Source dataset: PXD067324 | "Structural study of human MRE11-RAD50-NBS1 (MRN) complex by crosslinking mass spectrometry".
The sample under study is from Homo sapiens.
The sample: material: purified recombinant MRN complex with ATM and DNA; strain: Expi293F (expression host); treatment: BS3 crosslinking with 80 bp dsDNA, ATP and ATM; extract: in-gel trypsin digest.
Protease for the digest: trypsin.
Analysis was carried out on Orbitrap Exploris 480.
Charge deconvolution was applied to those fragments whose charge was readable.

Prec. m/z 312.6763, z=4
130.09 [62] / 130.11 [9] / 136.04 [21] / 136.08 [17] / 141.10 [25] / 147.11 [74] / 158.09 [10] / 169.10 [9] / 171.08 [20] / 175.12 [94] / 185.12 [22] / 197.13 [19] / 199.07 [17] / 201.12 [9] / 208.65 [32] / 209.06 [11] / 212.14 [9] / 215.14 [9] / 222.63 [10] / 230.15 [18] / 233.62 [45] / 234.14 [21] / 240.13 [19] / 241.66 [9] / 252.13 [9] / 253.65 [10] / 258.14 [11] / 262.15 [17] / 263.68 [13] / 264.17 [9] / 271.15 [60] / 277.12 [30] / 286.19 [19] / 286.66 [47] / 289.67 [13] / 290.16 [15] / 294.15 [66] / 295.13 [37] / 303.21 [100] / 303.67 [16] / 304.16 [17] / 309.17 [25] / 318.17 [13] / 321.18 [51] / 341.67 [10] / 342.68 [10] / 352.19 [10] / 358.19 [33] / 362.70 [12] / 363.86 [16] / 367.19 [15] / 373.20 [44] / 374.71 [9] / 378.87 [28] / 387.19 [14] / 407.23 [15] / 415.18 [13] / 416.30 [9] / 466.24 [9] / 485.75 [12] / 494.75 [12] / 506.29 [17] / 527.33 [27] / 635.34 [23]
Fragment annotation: 147.11 -> y_1+, 234.14 -> y_2+, 321.18 -> y_3+, 506.29 -> y_4+, 253.65 -> y_4++, 635.34 -> y_5+, 318.17 -> y_5++, 374.71 -> y_6++, 378.87 -> y_9+++, 130.09 -> y_1-NH3+, 309.17 -> y_5-H2O++, 494.75 -> y_8-H2O++, 362.70 -> b_6-H2O++, 387.19 -> internal KEE
First choice: LKEEIEK[Carbamidomethyl]SSK
Probability correct: 0.90
Not ruled out: n/a
PTMs: carbamidomethylation on K7
Formula: C53H94N14O20
Monoisotopic mass: 1246.6769 Da
Mass error: -0.6 ppm
Share of listed intensity explained: 25%
Backbone bonds with an ion: 7 of 9
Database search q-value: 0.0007
Protein: DNA repair protein RAD50 (RAD50, Q92878)
Location: 645-654
Observed mass: 1246.676 Da
Residues whose order the peaks leave open: K2-E4